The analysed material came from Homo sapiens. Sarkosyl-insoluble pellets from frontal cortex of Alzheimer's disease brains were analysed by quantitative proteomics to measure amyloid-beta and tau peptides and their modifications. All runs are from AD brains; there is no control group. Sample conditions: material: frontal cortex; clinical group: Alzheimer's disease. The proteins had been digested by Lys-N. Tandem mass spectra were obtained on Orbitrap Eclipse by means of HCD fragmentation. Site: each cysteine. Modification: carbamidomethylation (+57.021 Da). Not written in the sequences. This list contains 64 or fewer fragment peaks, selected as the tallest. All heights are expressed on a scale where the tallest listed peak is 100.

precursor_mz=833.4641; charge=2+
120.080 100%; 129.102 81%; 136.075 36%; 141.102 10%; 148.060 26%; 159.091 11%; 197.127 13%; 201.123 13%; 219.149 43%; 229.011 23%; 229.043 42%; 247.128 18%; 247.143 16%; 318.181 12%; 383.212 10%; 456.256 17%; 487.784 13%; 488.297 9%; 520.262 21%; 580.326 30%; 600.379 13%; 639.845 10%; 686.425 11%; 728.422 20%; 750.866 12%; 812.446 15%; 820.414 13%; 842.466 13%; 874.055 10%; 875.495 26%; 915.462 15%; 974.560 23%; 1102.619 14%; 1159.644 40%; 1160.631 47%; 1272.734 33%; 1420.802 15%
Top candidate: KSALTVQFVQGIFVE (confidence 0.99)
PTMs: none
Elemental formula: C78H124N18O22
Intensity explained: 49%
Backbone bonds with an ion: 8 of 14
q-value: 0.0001
Precursor neutral mass: 1664.914 Da
Order not fixed by the main ion series: K1-Q7
Peak labels:
m/z 148.060: y1
m/z 247.128: y2
m/z 728.422: b7
m/z 875.495: b8
m/z 974.560: b9
m/z 487.784: b9++
m/z 1102.619: b10
m/z 1159.644: b11
m/z 580.326: b11++
m/z 1272.734: b12
m/z 201.123: int TV
m/z 219.149: int FV-CO
m/z 247.143: int FV
m/z 318.181: int GIF
m/z 120.080: imm. F